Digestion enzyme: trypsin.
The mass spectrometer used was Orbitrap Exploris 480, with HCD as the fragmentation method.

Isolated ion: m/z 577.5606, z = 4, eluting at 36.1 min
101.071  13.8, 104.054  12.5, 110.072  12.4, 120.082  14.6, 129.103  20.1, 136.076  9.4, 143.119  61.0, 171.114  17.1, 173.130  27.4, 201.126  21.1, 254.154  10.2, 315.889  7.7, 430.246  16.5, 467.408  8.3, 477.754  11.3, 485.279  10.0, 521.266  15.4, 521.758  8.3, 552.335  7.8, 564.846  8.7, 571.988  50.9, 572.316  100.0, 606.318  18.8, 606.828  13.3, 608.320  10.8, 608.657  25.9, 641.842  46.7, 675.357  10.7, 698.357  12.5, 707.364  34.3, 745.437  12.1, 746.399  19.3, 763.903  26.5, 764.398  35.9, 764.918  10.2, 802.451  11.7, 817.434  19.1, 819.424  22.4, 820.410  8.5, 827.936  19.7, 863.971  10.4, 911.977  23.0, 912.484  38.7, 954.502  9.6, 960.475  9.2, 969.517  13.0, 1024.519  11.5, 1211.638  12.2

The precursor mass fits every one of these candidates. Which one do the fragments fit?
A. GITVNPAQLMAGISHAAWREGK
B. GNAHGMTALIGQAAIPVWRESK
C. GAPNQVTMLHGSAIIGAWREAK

Choice A, GITVNPAQLMAGISHAAWREGK.

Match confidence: 0.99
Identified fragments: 101.071: Imm-Q, 104.054: Imm-M, 110.072: Imm-H, 129.103: y1-H2O, 143.119: a2, 171.114: b2, 173.130: int(TV-CO), 201.126: int(TV), 254.154: b3-H2O, 477.754: y8 2+, 485.279: b5, 521.266: y9 2+, 606.318: y11 2+, 608.320: y17 3+, 641.842: y12 2+, 675.357: y5, 698.357: y13-H2O 2+, 707.364: y13 2+, 746.399: y6, 763.903: y14 2+, 764.398: b8-NH3, 817.434: y7, 819.424: y15-NH3 2+, 827.936: y15 2+, 911.977: y17 2+, 912.484: y17 2+ isotope, 954.502: y8, 960.475: y18-NH3 2+, 1024.519: y9-NH3, 1211.638: y11